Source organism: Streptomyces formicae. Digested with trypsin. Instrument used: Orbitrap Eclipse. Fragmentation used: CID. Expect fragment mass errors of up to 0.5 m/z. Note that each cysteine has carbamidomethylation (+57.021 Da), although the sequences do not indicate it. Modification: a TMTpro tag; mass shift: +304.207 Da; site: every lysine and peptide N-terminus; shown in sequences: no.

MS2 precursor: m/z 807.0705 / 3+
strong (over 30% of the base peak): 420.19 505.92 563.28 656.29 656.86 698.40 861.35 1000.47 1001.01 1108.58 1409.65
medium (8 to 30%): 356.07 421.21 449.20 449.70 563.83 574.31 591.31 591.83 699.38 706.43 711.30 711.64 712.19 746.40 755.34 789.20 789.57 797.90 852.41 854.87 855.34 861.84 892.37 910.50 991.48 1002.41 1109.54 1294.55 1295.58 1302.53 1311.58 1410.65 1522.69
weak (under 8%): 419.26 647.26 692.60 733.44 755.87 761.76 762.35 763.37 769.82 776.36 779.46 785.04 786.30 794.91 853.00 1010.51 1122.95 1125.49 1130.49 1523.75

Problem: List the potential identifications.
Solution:
  DPGHWLDGEPTPDPNAIQR | very strong, 99%

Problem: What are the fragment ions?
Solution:
m/z 356.07: b4++
m/z 420.19: b1
m/z 421.21: b1 M+1
m/z 449.20: b5++
m/z 505.92: b6++
m/z 563.28: b7++
m/z 574.31: b3
m/z 591.83: b8++
m/z 647.26: b9-H2O++
m/z 656.29: b9++
m/z 698.40: y6
m/z 699.38: y6 M+1
m/z 711.30: b4
m/z 746.40: b11-H2O++
m/z 755.34: b11++
m/z 762.35: y14++
m/z 794.91: b12-H2O++
m/z 852.41: b13-H2O++
m/z 855.34: y15++
m/z 861.35: b13++
m/z 892.37: y8-H2O
m/z 910.50: y8
m/z 991.48: y18-H2O++
m/z 1000.47: y18++
m/z 1002.41: b16++
m/z 1010.51: b6
m/z 1108.58: y10
m/z 1109.54: y10 M+1
m/z 1122.95: b18++
m/z 1125.49: b7
m/z 1294.55: y12
m/z 1295.58: y12 M+1
m/z 1311.58: b9
m/z 1409.65: y13
m/z 1410.65: y13 M+1
m/z 1522.69: y14
m/z 1523.75: y14 M+1

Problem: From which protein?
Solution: Signal peptidase I (KY5_5782, A0A291QG76), residues 34 to 52.

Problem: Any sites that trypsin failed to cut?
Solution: Zero missed sites.

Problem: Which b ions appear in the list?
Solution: b1, b3, b4, b5, b6, b7, b8, b9, b11, b13, b16 and b18.

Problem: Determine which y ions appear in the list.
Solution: y6, y8, y10, y12, y13, y14, y15 and y18.